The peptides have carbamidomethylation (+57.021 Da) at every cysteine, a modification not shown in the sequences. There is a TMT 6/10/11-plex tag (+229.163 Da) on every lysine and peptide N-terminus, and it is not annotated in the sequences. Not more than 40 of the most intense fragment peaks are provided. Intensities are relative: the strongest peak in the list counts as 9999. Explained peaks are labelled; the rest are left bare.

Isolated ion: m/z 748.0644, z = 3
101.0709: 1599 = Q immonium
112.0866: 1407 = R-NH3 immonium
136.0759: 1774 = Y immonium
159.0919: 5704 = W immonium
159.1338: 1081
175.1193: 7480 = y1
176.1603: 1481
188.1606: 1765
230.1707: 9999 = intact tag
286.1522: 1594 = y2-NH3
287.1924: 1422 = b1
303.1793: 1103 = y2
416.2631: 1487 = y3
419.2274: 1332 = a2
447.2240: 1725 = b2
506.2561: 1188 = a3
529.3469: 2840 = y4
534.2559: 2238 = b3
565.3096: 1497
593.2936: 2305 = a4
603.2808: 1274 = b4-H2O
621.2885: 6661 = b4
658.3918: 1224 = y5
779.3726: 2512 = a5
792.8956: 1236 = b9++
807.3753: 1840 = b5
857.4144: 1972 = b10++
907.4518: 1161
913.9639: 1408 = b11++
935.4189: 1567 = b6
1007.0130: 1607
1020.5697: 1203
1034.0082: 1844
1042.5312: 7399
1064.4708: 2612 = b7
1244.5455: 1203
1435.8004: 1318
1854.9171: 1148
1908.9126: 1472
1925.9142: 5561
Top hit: GCSSWQEYKELLQR
How sure: 99%
Modifications: only the fixed ones | Formula: C93[13C]8H158N24[15N]2O29S | Calculated monoisotopic mass: 2241.1618 Da | Precursor error: +4.3 ppm | Matched intensity: 69% | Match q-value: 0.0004 | Protein's organism: Mus musculus | Order not shown by the fragments: Y8-K9

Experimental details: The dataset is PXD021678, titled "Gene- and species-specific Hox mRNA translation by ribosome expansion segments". Species of origin: Mus musculus. For digestion, trypsin was used. Mass spectrometer: LTQ Orbitrap Elite. Fragmentation method: HCD.